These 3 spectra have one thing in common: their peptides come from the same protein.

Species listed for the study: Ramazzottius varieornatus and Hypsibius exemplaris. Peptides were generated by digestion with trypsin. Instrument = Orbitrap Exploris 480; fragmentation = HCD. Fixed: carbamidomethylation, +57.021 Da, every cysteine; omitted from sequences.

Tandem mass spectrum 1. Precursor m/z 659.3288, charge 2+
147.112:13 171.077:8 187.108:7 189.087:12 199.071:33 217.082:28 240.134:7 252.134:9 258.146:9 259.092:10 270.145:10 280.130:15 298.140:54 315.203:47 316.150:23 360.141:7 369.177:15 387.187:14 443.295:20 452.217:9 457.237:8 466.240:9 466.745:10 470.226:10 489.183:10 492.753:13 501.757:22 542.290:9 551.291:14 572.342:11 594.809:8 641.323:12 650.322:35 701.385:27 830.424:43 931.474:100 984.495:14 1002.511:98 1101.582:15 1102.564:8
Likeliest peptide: ESVATEEEKPAK, probability 99%
Assigned peaks: 147.112 y1; 187.108 internal SV; 189.087 a2; 199.071 b2-H2O; 217.082 b2; 240.134 internal EK-H2O; 258.146 internal EK; 259.092 internal EE; 298.140 b3-H2O; 315.203 y3; 316.150 b3; 360.141 internal TEE; 369.177 b4-H2O; 387.187 b4; 443.295 y4; 457.237 y8-H2O 2+; 466.240 y8 2+; 466.745 y8 2+ isotope; 470.226 b5-H2O; 489.183 internal TEEE; 492.753 y9-H2O 2+; 501.757 y9 2+; 542.290 y10-H2O 2+; 551.291 y10 2+; 572.342 y5; 594.809 y11 2+; 650.322 p-H2O 2+; 701.385 y6; 830.424 y7; 931.474 y8; 984.495 y9-H2O; 1002.511 y9; 1101.582 y10

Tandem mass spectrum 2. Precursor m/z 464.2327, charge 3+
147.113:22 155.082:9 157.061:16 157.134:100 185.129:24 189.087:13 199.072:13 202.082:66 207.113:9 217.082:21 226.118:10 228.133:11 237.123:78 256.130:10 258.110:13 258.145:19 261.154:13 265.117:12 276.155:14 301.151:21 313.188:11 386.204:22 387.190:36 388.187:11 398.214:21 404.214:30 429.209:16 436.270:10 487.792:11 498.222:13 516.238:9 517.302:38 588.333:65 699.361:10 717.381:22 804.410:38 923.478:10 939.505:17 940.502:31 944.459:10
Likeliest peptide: SNVQSASEALQEK, probability 99%
Assigned peaks: 147.113 y1; 157.134 internal AL-CO; 185.129 internal AL; 189.087 internal SE-CO; 199.072 internal SE-H2O; 202.082 b2; 217.082 internal SE; 228.133 internal VQ; 258.110 internal QE; 258.145 y2-H2O; 276.155 y2; 301.151 b3; 313.188 internal ALQ; 386.204 y3-H2O; 387.190 y3-NH3; 404.214 y3; 429.209 b4; 516.238 b5; 517.302 y4; 588.333 y5; 699.361 y6-H2O; 717.381 y6; 804.410 y7; 944.459 y9-H2O

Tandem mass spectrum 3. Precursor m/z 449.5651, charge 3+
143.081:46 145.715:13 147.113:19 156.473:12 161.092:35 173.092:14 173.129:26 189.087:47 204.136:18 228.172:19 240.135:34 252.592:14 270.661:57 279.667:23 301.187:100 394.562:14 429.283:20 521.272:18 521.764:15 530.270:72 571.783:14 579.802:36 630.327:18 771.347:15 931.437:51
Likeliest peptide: STVKEEDEKPGK, probability 99%
Assigned peaks: 147.113 y1; 161.092 a2; 189.087 b2; 204.136 y2; 228.172 internal VK; 270.661 y5-H2O 2+; 279.667 y5 2+; 301.187 y3; 429.283 y4; 530.270 y9 2+; 579.802 y10 2+; 630.327 y11 2+; 771.347 b7-H2O; 931.437 y8

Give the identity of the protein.
Reelin domain-containing protein (RvY_09979, A0A1D1VB89, Ramazzottius varieornatus).

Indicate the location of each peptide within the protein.
STVKEEDEKPGK (325-336), ESVATEEEKPAK (348-359), SNVQSASEALQEK (681-693).

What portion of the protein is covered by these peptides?
Covered: 37 of 1109 residues = 3%.